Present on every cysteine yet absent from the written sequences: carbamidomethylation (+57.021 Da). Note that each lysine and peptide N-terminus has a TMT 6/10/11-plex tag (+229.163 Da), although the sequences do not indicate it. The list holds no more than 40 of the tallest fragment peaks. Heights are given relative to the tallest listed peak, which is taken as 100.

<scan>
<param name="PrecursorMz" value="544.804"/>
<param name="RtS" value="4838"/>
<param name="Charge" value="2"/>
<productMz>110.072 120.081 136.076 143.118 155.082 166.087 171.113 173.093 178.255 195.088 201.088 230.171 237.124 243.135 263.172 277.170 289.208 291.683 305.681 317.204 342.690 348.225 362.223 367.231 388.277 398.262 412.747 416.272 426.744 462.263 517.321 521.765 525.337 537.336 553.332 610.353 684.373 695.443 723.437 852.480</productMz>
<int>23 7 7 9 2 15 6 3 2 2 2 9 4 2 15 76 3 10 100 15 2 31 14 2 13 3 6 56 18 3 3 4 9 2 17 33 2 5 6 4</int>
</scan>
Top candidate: SVHGLEAF
Certainty: confident, 99%
Molecular formula: C47[13C]4H78N11[15N]O14 | Bonds covered: 7 of 7 | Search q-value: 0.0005 | Protein: Trimethylamine-N-oxide reductase (Cytochrome c) (Dhaf_4918, B8G0H6) | Location: 240-247 | Species: Desulfitobacterium hafniense | Measured neutral mass: 1087.593 Da | Termini: one end was not made by the enzyme
Peak annotations: 166.087 (y1+), 237.124 (y2+), 317.204 (b1+), 416.272 (b2+), 553.332 (b3+), 610.353 (b4+), 305.681 (b4++), 723.437 (b5+), 362.223 (b5++), 852.480 (b6+), 426.744 (b6++), 462.263 (b7++), 398.262 (b2-H2O+), 289.208 (a1+), 388.277 (a2+), 525.337 (a3+), 695.443 (a5+), 143.118 (GL-CO internal), 171.113 (GL internal), 173.093 (EA-CO internal), 195.088 (HG internal), 201.088 (EA internal), 243.135 (LE internal), 110.072 (imm H), 120.081 (imm F), 230.171 (cleaved tag)

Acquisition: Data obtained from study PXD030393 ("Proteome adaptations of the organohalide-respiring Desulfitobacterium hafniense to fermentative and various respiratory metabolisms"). This one is from Desulfitobacterium hafniense DCB-2. Conditions of this sample: strain: DCB-2; material: cells; extract: OFF-Gel peptide fraction; fraction: 04. Proteolysis: trypsin. Acquired on Orbitrap Fusion Lumos with HCD.